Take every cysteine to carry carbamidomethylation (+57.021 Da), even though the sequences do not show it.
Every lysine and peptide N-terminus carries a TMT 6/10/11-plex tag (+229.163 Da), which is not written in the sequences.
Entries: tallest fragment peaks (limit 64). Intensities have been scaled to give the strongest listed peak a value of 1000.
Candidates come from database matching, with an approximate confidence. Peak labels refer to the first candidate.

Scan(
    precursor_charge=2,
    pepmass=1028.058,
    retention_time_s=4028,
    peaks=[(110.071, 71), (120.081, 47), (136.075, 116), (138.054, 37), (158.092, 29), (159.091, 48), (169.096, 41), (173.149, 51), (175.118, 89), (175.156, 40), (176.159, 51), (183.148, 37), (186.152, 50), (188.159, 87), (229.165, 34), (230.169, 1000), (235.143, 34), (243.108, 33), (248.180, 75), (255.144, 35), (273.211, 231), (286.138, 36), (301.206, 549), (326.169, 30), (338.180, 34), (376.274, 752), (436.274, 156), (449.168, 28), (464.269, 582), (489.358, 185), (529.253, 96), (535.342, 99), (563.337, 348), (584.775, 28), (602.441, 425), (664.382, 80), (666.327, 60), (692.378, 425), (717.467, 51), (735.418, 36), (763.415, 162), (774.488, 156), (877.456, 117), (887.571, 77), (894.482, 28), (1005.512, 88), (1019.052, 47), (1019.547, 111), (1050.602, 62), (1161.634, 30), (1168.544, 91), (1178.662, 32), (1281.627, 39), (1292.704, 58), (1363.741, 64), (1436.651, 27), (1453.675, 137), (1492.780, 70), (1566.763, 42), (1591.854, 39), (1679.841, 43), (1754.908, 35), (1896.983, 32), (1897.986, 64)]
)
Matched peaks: 376.274 = y1, 489.358 = y2, 602.441 = y3, 717.467 = y4, 774.488 = y5, 887.571 = y6, 1050.602 = y7, 1178.662 = y8, 1292.704 = y9, 1363.741 = y10, 1492.780 = y11, 1591.854 = y12, 1754.908 = y13, 301.206 = b1, 464.269 = b2, 563.337 = b3, 692.378 = b4, 763.415 = b5, 877.456 = b6, 1005.512 = b7, 1168.544 = b8, 1281.627 = b9, 1453.675 = b11, 1566.763 = b12, 1679.841 = b13, 1161.634 = y8-NH3, 1436.651 = b11-NH3, 273.211 = a1, 436.274 = a2, 535.342 = a3, 664.382 = a4, 735.418 = a5, 1019.052 = parent-H2O++, 1019.547 = parent-NH3++, 243.108 = int(NQ), 286.138 = int(LGD), 449.168 = int(M[Dioxidation]LGD), 136.075 = immonium Y, 230.169 = tag ion
Putative IDs:
1. AYVEANQM[Dioxidation]LGDLIK	good
Bonds covered: 13 of 13
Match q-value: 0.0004
Precursor neutral mass: 2054.101 Da

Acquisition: The biological material was derived from Mus musculus. Conditions of this sample: material: CD4+ T cell blasts; extract: streptavidin affinity purification; mixed: p110δ-AviTag vs control pull-down, unstimulated vs TCR-stimulated. Proteolytic enzyme: trypsin. MS instrument: Q Exactive Plus | fragmentation: HCD.